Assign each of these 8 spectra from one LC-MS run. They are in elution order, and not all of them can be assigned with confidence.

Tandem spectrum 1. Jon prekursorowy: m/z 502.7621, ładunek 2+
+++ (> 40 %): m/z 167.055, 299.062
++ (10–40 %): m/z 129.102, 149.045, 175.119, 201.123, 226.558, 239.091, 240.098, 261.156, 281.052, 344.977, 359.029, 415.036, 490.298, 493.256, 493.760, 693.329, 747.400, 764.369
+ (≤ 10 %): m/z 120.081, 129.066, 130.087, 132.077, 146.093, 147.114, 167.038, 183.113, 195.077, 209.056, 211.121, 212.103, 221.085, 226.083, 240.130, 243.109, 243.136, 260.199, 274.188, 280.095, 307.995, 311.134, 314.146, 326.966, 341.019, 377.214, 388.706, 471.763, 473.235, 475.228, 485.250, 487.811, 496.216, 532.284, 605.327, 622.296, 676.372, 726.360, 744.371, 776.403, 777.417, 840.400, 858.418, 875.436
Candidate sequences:
* EVFRPDGGK (50%)
Matched peaks:
a2 201.12
precursor-H2O²⁺ 493.76
y1-H2O 129.10
y3 261.16
y7 776.40
y1 147.11
imm(F) 120.08
y1-NH3 130.09
b6 744.37
b8 858.42
b6-H2O 726.36
y5 473.24
b8-H2O 840.40
y7²⁺ 388.71
b4 532.28

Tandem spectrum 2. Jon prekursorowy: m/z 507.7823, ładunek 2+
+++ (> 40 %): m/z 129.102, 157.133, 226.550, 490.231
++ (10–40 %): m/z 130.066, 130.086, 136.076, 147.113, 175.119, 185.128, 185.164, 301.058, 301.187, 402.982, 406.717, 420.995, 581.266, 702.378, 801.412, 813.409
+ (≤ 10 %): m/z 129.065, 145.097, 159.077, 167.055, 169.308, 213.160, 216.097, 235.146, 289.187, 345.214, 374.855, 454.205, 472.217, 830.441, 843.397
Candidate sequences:
* AIQLDNAAAK (85%)
Matched peaks:
a2 157.13
y1-H2O 129.10
y1 147.11
b2 185.13
y7 702.38
y1-NH3 130.09
y8-H2O²⁺ 406.72
y8-NH3 813.41
y8 830.44
y3 289.19

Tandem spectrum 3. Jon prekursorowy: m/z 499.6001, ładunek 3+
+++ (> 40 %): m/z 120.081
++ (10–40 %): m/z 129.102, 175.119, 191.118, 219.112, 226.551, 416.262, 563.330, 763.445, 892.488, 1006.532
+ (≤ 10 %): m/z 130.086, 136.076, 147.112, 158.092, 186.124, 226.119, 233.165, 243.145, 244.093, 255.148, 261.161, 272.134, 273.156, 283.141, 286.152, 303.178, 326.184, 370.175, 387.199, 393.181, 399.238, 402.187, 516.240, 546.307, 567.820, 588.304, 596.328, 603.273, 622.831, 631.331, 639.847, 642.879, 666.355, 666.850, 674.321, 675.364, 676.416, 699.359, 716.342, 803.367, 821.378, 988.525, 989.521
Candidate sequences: no reliable match

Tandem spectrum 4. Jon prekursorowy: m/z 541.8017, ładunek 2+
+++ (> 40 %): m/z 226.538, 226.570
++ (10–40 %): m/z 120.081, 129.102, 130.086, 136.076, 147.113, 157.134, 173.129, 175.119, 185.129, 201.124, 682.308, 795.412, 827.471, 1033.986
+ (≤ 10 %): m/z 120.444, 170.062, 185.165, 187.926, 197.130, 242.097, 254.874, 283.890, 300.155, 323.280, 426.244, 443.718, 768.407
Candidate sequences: no peptide assigned

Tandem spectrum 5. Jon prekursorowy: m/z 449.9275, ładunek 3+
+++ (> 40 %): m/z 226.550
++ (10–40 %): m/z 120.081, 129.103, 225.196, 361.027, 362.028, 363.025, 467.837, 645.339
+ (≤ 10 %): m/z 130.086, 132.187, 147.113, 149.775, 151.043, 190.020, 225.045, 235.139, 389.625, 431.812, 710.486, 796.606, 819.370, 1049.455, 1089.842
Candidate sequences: unknown

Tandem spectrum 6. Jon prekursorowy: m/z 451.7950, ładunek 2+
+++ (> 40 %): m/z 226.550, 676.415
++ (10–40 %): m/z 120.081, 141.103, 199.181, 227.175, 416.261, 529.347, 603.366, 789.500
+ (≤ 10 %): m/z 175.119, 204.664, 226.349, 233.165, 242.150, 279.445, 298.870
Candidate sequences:
* ILFLQLR (95%)
Matched peaks:
y5 676.42
a2 199.18
y6 789.50
y4 529.35
imm(F) 120.08
b2 227.18
y3 416.26
y1 175.12
int. LQ 242.15

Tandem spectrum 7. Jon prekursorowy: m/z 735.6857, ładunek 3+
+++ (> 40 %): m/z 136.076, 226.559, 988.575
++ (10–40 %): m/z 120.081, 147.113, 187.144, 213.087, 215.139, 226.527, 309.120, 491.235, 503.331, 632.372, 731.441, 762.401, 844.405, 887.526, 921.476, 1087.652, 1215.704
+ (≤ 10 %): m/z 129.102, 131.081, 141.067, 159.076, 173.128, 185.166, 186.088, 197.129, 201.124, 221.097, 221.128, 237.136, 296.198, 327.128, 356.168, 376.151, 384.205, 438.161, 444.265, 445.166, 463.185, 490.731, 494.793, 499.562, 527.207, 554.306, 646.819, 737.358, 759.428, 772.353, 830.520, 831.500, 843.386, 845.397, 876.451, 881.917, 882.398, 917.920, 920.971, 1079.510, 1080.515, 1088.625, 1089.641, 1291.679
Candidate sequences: no peptide assigned

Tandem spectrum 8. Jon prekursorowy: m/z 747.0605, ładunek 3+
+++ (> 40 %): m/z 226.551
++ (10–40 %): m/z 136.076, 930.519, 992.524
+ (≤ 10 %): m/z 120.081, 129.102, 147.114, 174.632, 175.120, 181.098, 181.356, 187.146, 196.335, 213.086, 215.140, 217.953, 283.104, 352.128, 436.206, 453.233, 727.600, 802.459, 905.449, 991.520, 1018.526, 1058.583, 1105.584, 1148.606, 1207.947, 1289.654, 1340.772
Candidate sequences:
* M[Oxidation]ANKTPFVIYQGAWSILQR (90%)
Matched peaks:
imm(Y) 136.08
y8 930.52
imm(F) 120.08
y9 1058.58
y1 175.12
y6 802.46
b8²⁺ 453.23

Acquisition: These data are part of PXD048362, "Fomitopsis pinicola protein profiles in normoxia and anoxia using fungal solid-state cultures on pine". This sample is of Fomitopsis pinicola origin. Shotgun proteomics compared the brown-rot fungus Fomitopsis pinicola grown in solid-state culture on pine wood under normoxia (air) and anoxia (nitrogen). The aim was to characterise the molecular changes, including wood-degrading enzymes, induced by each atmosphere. The peptides come from proteins digested with trypsin. Data were collected on Orbitrap Exploris 480.